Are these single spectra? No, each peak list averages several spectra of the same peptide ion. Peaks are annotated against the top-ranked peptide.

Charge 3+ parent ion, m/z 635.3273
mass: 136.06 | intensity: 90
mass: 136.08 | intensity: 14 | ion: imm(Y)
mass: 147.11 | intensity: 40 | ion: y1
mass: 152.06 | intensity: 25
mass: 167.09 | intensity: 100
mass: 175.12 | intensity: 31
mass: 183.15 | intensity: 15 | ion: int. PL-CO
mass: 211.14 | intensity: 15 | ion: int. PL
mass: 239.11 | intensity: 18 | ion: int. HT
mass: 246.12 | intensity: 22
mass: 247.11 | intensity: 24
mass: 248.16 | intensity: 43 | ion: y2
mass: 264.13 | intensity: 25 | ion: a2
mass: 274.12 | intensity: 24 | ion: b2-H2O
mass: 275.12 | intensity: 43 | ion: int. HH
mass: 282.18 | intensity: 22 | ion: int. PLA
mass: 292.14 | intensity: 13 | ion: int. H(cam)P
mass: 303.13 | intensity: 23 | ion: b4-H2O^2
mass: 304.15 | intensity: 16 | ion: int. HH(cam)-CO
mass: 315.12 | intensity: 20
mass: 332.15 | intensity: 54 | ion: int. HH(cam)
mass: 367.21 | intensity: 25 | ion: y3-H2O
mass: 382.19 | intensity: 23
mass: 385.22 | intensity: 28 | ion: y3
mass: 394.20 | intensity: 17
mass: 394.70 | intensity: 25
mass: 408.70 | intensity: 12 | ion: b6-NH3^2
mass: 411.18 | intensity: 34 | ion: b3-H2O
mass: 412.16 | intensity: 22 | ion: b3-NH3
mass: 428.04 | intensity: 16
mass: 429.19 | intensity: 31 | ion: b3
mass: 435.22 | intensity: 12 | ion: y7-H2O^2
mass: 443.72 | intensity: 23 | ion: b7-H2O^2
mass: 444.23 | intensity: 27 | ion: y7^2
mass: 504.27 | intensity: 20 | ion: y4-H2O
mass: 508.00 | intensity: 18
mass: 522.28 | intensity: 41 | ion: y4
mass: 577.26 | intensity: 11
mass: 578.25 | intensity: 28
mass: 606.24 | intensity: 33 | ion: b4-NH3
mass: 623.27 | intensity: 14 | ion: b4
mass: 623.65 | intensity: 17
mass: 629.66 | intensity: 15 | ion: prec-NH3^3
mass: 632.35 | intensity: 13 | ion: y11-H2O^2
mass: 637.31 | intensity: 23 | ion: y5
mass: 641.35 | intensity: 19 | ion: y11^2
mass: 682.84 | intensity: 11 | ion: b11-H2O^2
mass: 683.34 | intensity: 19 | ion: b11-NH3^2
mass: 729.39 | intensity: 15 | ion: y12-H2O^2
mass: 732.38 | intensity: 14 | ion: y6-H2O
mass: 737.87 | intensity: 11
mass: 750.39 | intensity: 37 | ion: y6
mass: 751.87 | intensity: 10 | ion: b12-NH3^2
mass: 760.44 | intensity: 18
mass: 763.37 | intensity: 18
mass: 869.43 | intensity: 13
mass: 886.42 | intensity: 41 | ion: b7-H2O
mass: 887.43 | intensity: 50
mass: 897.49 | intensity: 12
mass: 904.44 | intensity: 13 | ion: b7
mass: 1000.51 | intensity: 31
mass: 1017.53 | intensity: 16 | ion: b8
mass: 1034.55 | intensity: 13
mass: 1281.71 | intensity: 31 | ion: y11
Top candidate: QYHH(cam)PLAIHLDHHTK
Confidence in the match: confident
Close rivals: none close
Modified residues: carbamidomethylation on H4
Share of listed intensity explained: 60%
Bonds covered: 10 of 14
Protein's organism: Escherichia coli
Order not shown by the fragments: Q1-H3, P5-A7

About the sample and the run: Sample organism: Escherichia coli. Fragmented by HCD.